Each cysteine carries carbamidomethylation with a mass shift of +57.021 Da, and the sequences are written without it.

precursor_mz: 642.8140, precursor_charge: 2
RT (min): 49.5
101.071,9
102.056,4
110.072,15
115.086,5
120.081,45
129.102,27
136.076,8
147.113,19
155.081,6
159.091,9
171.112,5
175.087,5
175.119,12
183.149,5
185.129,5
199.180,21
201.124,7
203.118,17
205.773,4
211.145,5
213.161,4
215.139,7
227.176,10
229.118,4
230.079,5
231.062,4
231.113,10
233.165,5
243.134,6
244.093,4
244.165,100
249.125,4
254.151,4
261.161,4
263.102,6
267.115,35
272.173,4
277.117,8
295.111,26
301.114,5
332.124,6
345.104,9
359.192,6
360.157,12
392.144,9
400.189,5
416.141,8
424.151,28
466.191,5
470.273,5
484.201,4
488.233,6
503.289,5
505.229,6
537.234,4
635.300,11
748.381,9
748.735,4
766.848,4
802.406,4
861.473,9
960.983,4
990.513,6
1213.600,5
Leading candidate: M[Oxidation]FEIIFEDPK (confidence 99%)
Modifications: oxidation on M1
Mass error: +2.1 ppm
Cleavages seen: 8 of 9
Source protein: Bifunctional glutamate/proline--tRNA ligase (EPRS1, A0A8P0SFT2)
Taxon: Canis lupus
Interpreted peaks:
y(1): 147.113
y(2): 244.165
y(3): 359.192
y(4): 488.233
y(5): 635.300
y(6): 748.381
y(7): 861.473
y(8): 990.513
b(2): 295.111
b(3): 424.151
b(4): 537.234
y(1)-H2O: 129.102
b(2)-CH4SO: 231.113
b(3)-CH4SO: 360.157
a(2): 267.115
internal-II-CO: 199.180
internal-EI-CO: 215.139
internal-II: 227.176
internal-IF-CO: 233.165
internal-EI: 243.134
internal-FE-CO: 249.125
internal-IF: 261.161
internal-FE: 277.117
internal-FED: 392.144
internal-FEII: 503.289
internal-IFED: 505.229
imm. E: 102.056
imm. F: 120.081

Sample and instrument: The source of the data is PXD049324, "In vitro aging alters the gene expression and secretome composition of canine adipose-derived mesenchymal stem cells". Organism: Canis lupus familiaris. Recorded for this sample: strain: adipose-derived mesenchymal stem cells; material: secretome (conditioned culture medium); health: healthy donor; medium: serum-free DMEM low glucose, 48 h; extract: TCA/deoxycholate protein precipitation, trypsin digest. The protein sample was treated with trypsin for digestion. The peptides were measured on Q Exactive Plus.